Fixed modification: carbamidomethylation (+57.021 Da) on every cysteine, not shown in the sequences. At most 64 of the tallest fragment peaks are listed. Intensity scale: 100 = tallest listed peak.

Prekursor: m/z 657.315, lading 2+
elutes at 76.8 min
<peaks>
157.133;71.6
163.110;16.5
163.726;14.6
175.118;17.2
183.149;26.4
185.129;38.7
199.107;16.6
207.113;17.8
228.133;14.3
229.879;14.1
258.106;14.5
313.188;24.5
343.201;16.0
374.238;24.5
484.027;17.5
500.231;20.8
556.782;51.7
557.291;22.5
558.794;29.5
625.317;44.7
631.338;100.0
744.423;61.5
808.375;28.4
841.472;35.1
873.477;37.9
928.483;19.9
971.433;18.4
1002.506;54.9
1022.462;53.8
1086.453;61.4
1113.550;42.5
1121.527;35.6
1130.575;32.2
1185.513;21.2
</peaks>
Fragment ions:
mz,ion
971.433,y8
1086.453,y9
1185.513,y10
343.201,b3
1022.462,y9-CH4SO
1121.527,y10-CH4SO
625.317,prec-CH4SO++
Shortlist:
* KVDVM[+15.9949]DMGQFK [0.50]
* KVDVMDM[+15.9949]GQFK [0.40]
Localization is not certain.
Neutral mass: 1312.615 Da
Probable co-eluting peptide: AIQEELGEAGGIK, charge 2, m/z 657.85; its peaks: b2 185.129, b3 313.188, y4 374.238, y7 631.338, y8 744.423, y10 1002.506, y11 1130.575

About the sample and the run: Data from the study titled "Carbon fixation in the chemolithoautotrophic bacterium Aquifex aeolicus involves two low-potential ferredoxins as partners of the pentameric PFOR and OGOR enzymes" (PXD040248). The sample was prepared from Aquifex aeolicus. Experimental condition: strain: VF5; material: cells; medium: SME mineral medium with H2/CO2 and thiosulfate; time: late exponential phase; extract: soluble fraction. For digestion, trypsin was used. Instrument: Q Exactive (fragmentation by HCD).